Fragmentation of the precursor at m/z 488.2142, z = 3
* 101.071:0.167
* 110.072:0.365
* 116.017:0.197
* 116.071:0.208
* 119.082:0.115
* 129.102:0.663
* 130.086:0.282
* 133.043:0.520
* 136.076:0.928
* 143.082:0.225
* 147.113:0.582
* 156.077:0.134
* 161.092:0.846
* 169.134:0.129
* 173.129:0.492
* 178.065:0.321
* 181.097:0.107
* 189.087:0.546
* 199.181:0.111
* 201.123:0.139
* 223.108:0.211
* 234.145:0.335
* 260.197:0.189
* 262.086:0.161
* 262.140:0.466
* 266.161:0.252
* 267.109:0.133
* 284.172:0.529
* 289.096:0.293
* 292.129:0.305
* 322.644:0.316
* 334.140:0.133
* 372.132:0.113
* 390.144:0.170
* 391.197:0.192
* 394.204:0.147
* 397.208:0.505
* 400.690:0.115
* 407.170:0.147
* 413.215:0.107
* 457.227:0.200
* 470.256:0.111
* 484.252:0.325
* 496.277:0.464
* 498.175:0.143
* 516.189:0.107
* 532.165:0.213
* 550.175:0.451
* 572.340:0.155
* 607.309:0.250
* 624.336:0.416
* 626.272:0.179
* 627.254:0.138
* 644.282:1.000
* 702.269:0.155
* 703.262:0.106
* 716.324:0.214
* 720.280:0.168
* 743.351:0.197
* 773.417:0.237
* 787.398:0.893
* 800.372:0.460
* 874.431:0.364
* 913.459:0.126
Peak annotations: 101.071 imm Q, 110.072 imm H, 129.102 y1-H2O, 130.086 y1-NH3, 133.043 a1, 147.113 y1, 266.161 y2-H2O, 284.172 y2, 289.096 b2, 322.644 y5 2+, 372.132 b3-H2O, 390.144 b3, 400.690 y7 2+, 413.215 y3, 457.227 y8 2+, 484.252 y4, 498.175 int(C(+57.02)AEH), 532.165 b4-H2O, 550.175 b4, 626.272 y5-H2O, 627.254 y5-NH3, 644.282 y5, 702.269 b6-H2O, 720.280 b6, 743.351 y6, 800.372 y7, 913.459 y8
Putative peptide: C(+57.02)QTC(+57.02)LGVC(+57.02)AEHK (0.99)
Modified residues: carbamidomethylation on C1, carbamidomethylation on C4 and carbamidomethylation on C8
Elemental formula: C57H95N19O20S3
Error: +3.1 ppm
Protein match: Integrin beta-1 (ITGB1, P05556)
Taxon: Homo sapiens
Neutral mass: 1461.621 Da
Residues the ladder does not order: C1-Q2

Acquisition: Sample organism: Homo sapiens. Experimental condition: material: colorectal tissue, microdissected cells (FFPE); clinical group: normal mucosa. MS/MS fragmentation: HCD.